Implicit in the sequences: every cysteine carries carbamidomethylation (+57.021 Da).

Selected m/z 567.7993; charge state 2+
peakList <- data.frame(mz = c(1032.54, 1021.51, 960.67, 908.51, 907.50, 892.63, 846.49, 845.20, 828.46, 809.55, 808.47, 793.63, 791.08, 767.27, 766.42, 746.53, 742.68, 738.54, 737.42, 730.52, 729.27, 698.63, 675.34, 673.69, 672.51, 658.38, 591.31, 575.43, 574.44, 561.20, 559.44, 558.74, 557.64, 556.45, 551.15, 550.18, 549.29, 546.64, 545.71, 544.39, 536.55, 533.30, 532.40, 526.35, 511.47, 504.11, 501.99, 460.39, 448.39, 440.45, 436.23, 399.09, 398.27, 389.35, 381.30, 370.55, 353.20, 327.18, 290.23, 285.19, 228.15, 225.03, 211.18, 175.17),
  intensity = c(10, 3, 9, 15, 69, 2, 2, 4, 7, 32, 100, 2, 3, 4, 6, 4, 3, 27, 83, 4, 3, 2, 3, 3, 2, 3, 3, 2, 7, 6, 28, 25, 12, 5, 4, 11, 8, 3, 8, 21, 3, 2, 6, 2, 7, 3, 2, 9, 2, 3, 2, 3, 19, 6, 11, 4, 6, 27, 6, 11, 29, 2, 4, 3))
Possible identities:
* INVAYNAVDR (prob. 0.99)
Monoisotopic mass: 1133.5829 Da
Share of listed intensity explained: 74%
Bond coverage: 9 of 9
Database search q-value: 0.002
Observed mass: 1133.584 Da
Fragment annotation: 175.17: y1, 211.18: b2-NH3, 228.15: b2, 290.23: y2, 327.18: b3, 381.30: b4-NH3, 389.35: y3, 398.27: b4, 399.09: b4 M+1, 460.39: y4, 544.39: b5-NH3, 556.45: y5-H2O, 558.74: parent-H2O^2+, 574.44: y5, 575.43: y5 M+1, 658.38: b6-NH3, 675.34: b6, 737.42: y6, 738.54: y6 M+1, 746.53: b7, 808.47: y7, 809.55: y7 M+1, 828.46: b8-NH3, 907.50: y8, 908.51: y8 M+1, 960.67: b9, 1021.51: y9

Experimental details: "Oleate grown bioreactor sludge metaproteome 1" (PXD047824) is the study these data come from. Sample details: organism: bioreactor sludge microbial community; material: anaerobic bioreactor sludge; treatment: oleate (C18:1); medium: oleate; extract: SDS-PAGE gel fraction, trypsin digest; method: nanoLC-MS/MS, LTQ-Orbitrap. Digestion enzyme: trypsin. Fragmentation: CID. Fragments were measured at unit resolution, so match them within 0.5 m/z.